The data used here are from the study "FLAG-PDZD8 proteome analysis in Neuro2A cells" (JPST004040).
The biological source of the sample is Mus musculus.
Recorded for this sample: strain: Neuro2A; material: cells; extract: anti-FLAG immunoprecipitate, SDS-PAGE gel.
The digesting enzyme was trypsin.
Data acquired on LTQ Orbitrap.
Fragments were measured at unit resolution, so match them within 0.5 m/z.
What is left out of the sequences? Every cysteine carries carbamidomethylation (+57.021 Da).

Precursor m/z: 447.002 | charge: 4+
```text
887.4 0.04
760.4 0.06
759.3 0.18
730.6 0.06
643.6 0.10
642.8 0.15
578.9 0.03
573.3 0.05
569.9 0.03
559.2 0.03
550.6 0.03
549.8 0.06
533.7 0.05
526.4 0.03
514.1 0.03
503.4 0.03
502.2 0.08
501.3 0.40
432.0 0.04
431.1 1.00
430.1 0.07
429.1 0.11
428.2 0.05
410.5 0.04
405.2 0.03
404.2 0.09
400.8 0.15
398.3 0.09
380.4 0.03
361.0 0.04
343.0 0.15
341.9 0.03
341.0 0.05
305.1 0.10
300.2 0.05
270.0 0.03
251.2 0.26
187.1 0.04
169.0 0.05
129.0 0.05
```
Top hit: ADSRESLKPATKPVASK
Est. probability: 0.99
Lower-ranked matches: -
Molecular formula: C76H133N23O26
Calculated mass: 1783.9792 Da
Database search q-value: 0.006
From protein: Microtubule-associated protein 1B (Map1b, P14873)
Protein positions: 539-555
Residues the ladder does not order: A1-D2, S3-E5, S6-L7, P9-A10, A15-K17
Peaks accounted for:
* 169.0 = b2-H2O+
* 187.1 = b2+
* 251.2 = y5++
* 305.1 = y3+
* 343.0 = y10+++
* 404.2 = y4+
* 405.2 = y4+ M+1
* 429.1 = b12+++
* 501.3 = y5+
* 502.2 = y5+ M+1
* 514.1 = y10++
* 559.2 = b5+
* 578.9 = b11++
* 642.8 = b12++
* 730.6 = y7+
* 759.3 = b7+
* 760.4 = b7+ M+1
* 887.4 = b8+